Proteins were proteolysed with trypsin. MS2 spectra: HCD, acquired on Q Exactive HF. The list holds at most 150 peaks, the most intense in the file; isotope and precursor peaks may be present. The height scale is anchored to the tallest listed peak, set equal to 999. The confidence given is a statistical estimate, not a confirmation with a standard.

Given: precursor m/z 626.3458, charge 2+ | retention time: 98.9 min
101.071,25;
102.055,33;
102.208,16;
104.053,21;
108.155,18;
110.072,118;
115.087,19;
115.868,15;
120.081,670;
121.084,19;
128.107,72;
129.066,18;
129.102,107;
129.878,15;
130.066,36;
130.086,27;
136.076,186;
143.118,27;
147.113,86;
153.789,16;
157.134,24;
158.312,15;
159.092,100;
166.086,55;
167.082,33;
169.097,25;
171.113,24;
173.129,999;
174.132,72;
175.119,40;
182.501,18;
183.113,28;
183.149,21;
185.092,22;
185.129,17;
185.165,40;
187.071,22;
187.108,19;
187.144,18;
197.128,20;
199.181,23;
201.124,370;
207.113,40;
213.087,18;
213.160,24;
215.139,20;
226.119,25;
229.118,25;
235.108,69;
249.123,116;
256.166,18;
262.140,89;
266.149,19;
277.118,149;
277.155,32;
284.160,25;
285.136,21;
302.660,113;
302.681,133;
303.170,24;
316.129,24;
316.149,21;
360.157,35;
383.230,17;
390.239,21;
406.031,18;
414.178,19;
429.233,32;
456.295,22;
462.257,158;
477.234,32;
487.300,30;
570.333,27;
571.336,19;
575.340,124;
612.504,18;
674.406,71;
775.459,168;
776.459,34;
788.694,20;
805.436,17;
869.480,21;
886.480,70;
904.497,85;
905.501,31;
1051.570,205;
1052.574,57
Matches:
1. SIFETVISLDK: secure
Modifications: none
Elemental formula: C57H94N12O19
Intensity explained: 67%
Bonds covered: 8 of 10
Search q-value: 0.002
Annotation: 102.06 = immonium E | 120.08 = immonium F | 121.08 = immonium F isotope | 129.10 = y1-H2O | 130.09 = y1-NH3 | 147.11 = y1 | 173.13 = a2 | 174.13 = a2 isotope | 183.11 = b2-H2O | 185.17 = int. VI-CO | 201.12 = b2 | 213.16 = int. VI | 229.12 = int. LD | 249.12 = int. FE-CO | 262.14 = y2 | 277.12 = int. FE | 316.15 = int. SLD | 429.23 = int. ISLD | 462.26 = y4 | 477.23 = b4 | 575.34 = y5 | 674.41 = y6 | 775.46 = y7 | 776.46 = y7 isotope | 886.48 = y8-H2O | 904.50 = y8 | 905.50 = y8 isotope | 1051.57 = y9 | 1052.57 = y9 isotope